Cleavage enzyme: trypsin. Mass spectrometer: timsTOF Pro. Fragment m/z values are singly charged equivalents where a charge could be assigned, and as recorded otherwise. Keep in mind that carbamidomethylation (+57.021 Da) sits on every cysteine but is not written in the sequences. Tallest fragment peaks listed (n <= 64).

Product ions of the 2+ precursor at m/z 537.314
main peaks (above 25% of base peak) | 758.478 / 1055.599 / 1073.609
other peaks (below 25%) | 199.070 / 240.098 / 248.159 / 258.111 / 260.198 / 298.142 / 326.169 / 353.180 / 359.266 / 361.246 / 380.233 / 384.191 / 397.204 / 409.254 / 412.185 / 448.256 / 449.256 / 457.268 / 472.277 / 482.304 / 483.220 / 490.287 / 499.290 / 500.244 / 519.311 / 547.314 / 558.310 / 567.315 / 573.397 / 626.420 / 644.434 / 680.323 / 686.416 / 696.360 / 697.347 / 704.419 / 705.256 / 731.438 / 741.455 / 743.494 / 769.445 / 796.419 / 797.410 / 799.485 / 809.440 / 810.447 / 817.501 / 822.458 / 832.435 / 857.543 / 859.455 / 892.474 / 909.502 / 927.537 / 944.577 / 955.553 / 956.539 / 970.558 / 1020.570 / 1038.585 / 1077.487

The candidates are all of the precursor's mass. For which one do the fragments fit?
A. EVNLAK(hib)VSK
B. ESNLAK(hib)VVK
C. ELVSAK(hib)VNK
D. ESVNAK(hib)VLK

D
Matched b and y ion counts: 1 for A, 3 for B, 1 for C and 7 for D.

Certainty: probable
Fragment ions: {"y6": 758.478, "y5": 644.434, "y4": 573.397, "y7": 857.543, "b5-H2O": 483.220, "y3": 359.266, "b6-H2O": 697.347, "b8-H2O": 909.502, "b4-H2O": 412.185, "y6-NH3": 741.455, "b7-NH3": 797.410, "b2-H2O": 199.070, "y8": 944.577, "b7-H2O": 796.419, "b3-H2O": 298.142, "int. VNAK(hib)": 499.290, "y2": 260.198}